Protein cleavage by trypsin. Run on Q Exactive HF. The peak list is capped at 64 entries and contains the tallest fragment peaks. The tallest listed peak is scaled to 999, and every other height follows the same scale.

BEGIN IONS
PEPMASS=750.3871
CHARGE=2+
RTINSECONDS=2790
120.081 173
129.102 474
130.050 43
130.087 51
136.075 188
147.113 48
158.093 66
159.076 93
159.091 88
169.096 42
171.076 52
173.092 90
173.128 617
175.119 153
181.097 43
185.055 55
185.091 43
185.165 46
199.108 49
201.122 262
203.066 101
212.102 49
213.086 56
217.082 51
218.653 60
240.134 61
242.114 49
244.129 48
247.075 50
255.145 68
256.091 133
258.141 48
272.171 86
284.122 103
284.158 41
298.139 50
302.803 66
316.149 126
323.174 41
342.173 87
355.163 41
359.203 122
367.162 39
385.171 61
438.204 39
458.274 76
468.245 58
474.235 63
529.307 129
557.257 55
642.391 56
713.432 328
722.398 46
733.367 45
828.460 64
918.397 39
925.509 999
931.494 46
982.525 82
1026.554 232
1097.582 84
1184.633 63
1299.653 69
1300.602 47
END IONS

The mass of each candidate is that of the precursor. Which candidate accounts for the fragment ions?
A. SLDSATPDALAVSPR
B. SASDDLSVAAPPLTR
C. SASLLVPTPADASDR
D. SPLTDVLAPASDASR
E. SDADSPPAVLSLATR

A.

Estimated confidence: confident, 99%
Annotated peaks:
* 158.093 = y1-NH3+
* 159.076 = SA internal
* 173.092 = AT internal
* 173.128 = a2+
* 175.119 = y1+
* 181.097 = TP-H2O internal
* 185.055 = DS-H2O internal
* 185.091 = SP internal
* 199.108 = TP internal
* 201.122 = b2+
* 203.066 = DS internal
* 213.086 = PD internal
* 255.145 = y2-NH3+
* 272.171 = y2+
* 284.122 = PDA internal
* 284.158 = VSP internal
* 298.139 = b3-H2O+
* 316.149 = b3+
* 342.173 = y3-NH3+
* 359.203 = y3+
* 385.171 = b4-H2O+
* 458.274 = y4+
* 468.245 = PDALA internal
* 529.307 = y5+
* 557.257 = b6-H2O+
* 642.391 = y6+
* 713.432 = y7+
* 828.460 = y8+
* 925.509 = y9+
* 1026.554 = y10+
* 1097.582 = y11+
* 1184.633 = y12+
* 1299.653 = y13+